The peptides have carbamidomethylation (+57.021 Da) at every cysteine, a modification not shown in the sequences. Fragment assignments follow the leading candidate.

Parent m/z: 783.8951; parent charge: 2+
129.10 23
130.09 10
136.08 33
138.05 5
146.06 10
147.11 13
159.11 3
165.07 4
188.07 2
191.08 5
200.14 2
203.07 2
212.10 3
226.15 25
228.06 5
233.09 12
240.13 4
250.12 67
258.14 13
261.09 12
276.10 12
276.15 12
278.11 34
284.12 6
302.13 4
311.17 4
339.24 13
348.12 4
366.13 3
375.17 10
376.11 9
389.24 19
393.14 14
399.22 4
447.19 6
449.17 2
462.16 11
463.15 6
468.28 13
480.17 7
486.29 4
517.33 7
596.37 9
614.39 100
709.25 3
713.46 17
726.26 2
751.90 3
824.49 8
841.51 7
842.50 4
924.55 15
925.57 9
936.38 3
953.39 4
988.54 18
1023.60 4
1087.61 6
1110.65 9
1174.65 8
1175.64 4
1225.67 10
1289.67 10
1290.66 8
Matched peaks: 129.10 is y1-H2O, 130.09 is y1-NH3, 136.08 is Imm-Y, 147.11 is y1, 203.07 is internal-DS, 226.15 is internal-PK, 250.12 is a2, 258.14 is y2-H2O, 261.09 is b2-NH3, 276.10 is internal-M(ox)Q, 276.15 is y2, 278.11 is b2, 284.12 is internal-DSV-H2O, 302.13 is internal-DSV, 339.24 is internal-PKI, 348.12 is internal-YDS-H2O, 366.13 is internal-YDS, 375.17 is internal-VM(ox)Q, 376.11 is b3-NH3, 389.24 is y3, 393.14 is b3, 449.17 is internal-DSVM(ox), 462.16 is b4-H2O, 463.15 is b4-NH3, 468.28 is internal-PKIE, 480.17 is b4, 517.33 is y4, 596.37 is y5-H2O, 614.39 is y5, 709.25 is b6-NH3, 713.46 is y6, 824.49 is y7-NH3, 841.51 is y7, 924.55 is y8-CH4SO, 936.38 is b8-NH3, 953.39 is b8, 988.54 is y8, 1087.61 is y9, 1110.65 is y10-CH4SO, 1174.65 is y10, 1225.67 is y11-CH4SO, 1289.67 is y11
ID: NYDSVM(ox)QVPKIEK
Assignment confidence: very strong
Other contenders: none found
Molecular formula: C68H111N17O23S
Error: -0.2 ppm
Share of listed intensity explained: 85%
Cleavages seen: 11 of 12
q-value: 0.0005
Protein's organism: Bacillus subtilis
Stretches of unproven order: N1-Y2

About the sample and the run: Taxonomy: Bacillus subtilis subsp. subtilis str. 168. Digestion of the proteins employed trypsin. The peptide ions were fragmented by HCD.